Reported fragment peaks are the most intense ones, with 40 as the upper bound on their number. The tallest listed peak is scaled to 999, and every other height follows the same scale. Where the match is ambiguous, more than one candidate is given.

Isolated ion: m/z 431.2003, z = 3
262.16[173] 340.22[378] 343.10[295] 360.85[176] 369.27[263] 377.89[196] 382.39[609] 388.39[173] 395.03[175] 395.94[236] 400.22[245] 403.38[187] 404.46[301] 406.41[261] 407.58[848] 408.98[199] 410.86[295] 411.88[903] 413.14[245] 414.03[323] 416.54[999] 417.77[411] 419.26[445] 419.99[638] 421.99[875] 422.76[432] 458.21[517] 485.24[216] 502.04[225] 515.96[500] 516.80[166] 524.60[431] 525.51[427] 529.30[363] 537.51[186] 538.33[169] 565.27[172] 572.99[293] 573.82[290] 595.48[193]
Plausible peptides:
#1 NKIEPQAPVDK + an iron(III) ion in place of three protons (+52.911 Da) (site open) [90%]
Source protein: Glutamine synthetase (glnA1, P9WN39) | Species: Mycobacterium tuberculosis | Precursor neutral mass: 1290.579 Da
Fragment ions:
262.16[173][y(2)] 340.22[378][n/a] 343.10[295][n/a] 360.85[176][n/a] 369.27[263][n/a] 377.89[196][y(7)²⁺] 382.39[609][b(6)²⁺] 388.39[173][n/a] 395.03[175][n/a] 395.94[236][n/a] 400.22[245][n/a] 403.38[187][n/a] 404.46[301][n/a] 406.41[261][n/a] 407.58[848][n/a] 408.98[199][n/a] 410.86[295][n/a] 411.88[903][n/a] 413.14[245][n/a] 414.03[323][n/a] 416.54[999][n/a] 417.77[411][n/a] 419.26[445][n/a] 419.99[638][n/a] 421.99[875][n/a] 422.76[432][n/a] 458.21[517][y(4)] 485.24[216][n/a] 502.04[225][n/a] 515.96[500][b(9)²⁺] 516.80[166][n/a] 524.60[431][n/a] 525.51[427][n/a] 529.30[363][y(5)] 537.51[186][n/a] 538.33[169][n/a] 565.27[172][n/a] 572.99[293][n/a] 573.82[290][n/a] 595.48[193][n/a]

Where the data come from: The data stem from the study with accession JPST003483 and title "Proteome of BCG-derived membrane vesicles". Sample: Mycobacterium tuberculosis variant bovis BCG. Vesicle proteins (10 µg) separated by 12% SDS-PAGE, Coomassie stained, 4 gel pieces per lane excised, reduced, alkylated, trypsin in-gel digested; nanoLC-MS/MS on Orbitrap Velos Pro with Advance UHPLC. Sample conditions: strain: BCG; material: membrane vesicles; extract: SDS-PAGE in-gel tryptic digest. Cleaved with trypsin. Instrument of acquisition: LTQ Orbitrap Velos Pro. Expect fragment mass errors of up to 0.5 m/z.